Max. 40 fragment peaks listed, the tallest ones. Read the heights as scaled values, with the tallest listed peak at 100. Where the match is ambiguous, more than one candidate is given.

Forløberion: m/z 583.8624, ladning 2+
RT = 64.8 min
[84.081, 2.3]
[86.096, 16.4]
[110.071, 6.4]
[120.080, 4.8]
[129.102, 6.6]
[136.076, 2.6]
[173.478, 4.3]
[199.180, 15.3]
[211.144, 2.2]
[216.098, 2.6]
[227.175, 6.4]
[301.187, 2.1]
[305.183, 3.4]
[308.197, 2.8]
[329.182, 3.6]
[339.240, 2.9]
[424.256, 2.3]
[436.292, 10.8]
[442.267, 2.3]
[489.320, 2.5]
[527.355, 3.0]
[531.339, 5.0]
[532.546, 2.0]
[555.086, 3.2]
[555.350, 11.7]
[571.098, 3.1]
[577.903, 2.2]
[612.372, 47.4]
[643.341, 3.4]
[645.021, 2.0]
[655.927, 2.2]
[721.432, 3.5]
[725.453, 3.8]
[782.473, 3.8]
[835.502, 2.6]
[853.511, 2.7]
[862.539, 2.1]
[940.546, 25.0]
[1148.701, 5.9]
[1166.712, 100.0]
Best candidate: LISAGLPPLKAS (99%)
PTMs: none; Calculated mass: 1165.7071 Da; Precursor error: +2.7 ppm; Share of listed intensity explained: 83%; Bond coverage: 7 of 11; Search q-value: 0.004; Source protein: ATP-dependent RNA helicase DHX15 (DHX15, O43143); Species: Homo sapiens; Observed mass: 1165.710 Da; Order not shown by the fragments: P7-L9, K10-A11
What each peak is:
84.081  Imm-K-NH3
86.096  Imm-L/I
199.180  a2
211.144  internal-LP
216.098  internal-SAG
227.175  b2
305.183  y3
308.197  internal-LPP
329.182  internal-ISAG
339.240  internal-PLK
424.256  b5-H2O
436.292  internal-PPLK
442.267  b5
527.355  a6
531.339  b11^2
555.350  b6
612.372  y6
725.453  y7
782.473  y8
835.502  y9-H2O
853.511  y9
862.539  b9
940.546  y10
1166.712  p

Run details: Material from Homo sapiens was analysed. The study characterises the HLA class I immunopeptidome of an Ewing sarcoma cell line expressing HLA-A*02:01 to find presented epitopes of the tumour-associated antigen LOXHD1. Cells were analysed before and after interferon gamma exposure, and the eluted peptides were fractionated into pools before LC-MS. Conditions of this sample: run type: fraction series; strain: SK-N-MC expressing HLA-A*02:01; material: cells; health: Ewing sarcoma; treatment: untreated; extract: HLA class I peptides (bb7.2 immunoprecipitation); fraction: 10. Note that the peptides were measured with no protease digestion. Data were collected on Orbitrap Fusion.